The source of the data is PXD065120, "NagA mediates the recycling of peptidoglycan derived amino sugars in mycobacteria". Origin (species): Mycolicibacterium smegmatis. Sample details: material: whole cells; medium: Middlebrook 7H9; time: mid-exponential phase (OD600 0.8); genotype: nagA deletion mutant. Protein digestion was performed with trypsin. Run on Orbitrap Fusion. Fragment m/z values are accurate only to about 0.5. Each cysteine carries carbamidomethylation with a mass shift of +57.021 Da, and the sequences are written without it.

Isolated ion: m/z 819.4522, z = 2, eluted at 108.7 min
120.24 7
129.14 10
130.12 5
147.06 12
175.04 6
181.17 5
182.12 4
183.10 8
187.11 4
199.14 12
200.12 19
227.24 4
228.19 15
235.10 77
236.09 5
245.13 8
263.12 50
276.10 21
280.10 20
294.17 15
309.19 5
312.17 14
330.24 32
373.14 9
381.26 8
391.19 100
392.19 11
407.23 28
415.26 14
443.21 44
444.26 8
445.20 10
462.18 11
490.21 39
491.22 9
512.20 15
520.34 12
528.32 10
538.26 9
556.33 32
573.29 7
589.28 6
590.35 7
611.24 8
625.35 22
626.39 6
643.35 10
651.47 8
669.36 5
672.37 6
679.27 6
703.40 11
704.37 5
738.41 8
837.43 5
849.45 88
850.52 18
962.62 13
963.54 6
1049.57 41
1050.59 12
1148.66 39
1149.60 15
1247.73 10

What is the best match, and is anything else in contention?
DFQVVSIPTMILFK (0.99)

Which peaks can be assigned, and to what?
{"147.06": "y1", "294.17": "y2", "407.23": "y3", "520.34": "y4", "651.47": "y5", "849.45": "y7", "962.62": "y8", "1049.57": "y9", "1148.66": "y10", "1247.73": "y11", "263.12": "b2", "391.19": "b3", "490.21": "b4", "589.28": "b5", "129.14": "y1-H2O", "276.10": "y2-H2O", "245.13": "b2-H2O", "373.14": "b3-H2O", "235.10": "a2", "462.18": "a4", "120.24": "Imm-F", "392.19": "b3 M+1", "491.22": "b4 M+1", "850.52": "y7 M+1", "963.54": "y8 M+1", "1050.59": "y9 M+1", "1149.60": "y10 M+1"}

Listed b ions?
b2, b3, b4 and b5.

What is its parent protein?
Thioredoxin (trxA, I7GGS5), residues 72 to 85.

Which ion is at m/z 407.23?
mz=407.23; ion=y3; description=the last 3 residues (LFK), charge 1+